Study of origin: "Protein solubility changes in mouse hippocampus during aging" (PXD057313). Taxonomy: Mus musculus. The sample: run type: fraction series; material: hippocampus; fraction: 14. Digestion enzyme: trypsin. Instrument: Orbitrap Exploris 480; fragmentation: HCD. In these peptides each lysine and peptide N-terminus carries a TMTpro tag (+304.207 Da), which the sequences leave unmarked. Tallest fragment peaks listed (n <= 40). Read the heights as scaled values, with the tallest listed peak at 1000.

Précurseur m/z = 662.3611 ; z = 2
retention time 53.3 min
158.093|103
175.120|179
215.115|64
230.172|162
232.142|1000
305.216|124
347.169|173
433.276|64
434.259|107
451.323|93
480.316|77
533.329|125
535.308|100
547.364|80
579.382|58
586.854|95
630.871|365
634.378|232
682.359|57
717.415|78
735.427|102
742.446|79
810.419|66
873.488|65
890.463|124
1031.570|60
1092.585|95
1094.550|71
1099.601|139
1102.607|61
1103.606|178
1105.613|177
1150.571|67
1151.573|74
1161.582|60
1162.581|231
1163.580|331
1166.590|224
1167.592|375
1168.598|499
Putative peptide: ETVTLEDGR (firm)
Elemental formula: C49[13C]7H95N13[15N]2O21
Calculated monoisotopic mass: 1322.7002 Da
Mass error: +5.6 ppm
Matched intensity: 39%
Bonds covered: 7 of 8
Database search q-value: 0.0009
Protein match: Probable C-mannosyltransferase DPY19L4 (Dpy19l4, A2AJQ3)
Residues: 450-458
Precursor neutral mass: 1322.708 Da
Fragment matches:
158.09: y1-NH3
175.12: y1
215.12: y2-NH3
232.14: y2
305.22: whole tag
347.17: y3
434.26: b1
535.31: b2
634.38: b3
717.42: b4-H2O
735.43: b4
890.46: y8
1092.59: b7